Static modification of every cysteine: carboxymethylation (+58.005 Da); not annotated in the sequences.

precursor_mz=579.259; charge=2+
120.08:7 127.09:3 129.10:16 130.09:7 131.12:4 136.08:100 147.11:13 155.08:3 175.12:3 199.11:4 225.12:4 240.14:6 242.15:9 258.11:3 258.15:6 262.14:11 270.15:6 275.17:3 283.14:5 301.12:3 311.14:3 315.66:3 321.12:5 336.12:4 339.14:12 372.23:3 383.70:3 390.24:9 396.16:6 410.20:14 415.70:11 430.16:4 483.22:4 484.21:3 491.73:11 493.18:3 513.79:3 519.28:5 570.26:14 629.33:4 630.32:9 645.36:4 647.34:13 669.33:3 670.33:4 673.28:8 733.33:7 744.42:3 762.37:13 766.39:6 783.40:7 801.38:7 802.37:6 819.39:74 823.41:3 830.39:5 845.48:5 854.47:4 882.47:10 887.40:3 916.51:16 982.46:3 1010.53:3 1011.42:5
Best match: [Formyl]-FYGDQEKDK
Estimated probability: 70%
Runners-up: other (prob. 30%)
Peak identities: 120.08 imm(F) | 129.10 y1-H2O | 130.09 y1-NH3 | 136.08 imm(Y) | 147.11 y1 | 240.14 int EK-H2O | 258.11 int QE | 258.15 int EK | 262.14 y2 | 301.12 int GDQ | 311.14 a2 | 315.66 y5-NH3²⁺ | 321.12 b2-H2O | 336.12 int YGD | 339.14 b2 | 372.23 y3-H2O | 390.24 y3 | 396.16 b3 | 410.20 y7²⁺ | 430.16 int GDQE | 483.22 y8-NH3²⁺ | 491.73 y8²⁺ | 493.18 b4-H2O | 519.28 y4 | 570.26 parent-H2O²⁺ | 629.33 y5-H2O | 630.32 y5-NH3 | 647.34 y5 | 762.37 y6 | 801.38 y7-H2O | 819.39 y7 | 1011.42 b8

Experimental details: This one is from Sus scrofa. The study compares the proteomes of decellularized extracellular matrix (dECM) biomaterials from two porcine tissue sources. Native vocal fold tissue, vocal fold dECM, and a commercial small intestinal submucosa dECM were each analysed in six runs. Protease: trypsin. Data acquired on Orbitrap Fusion.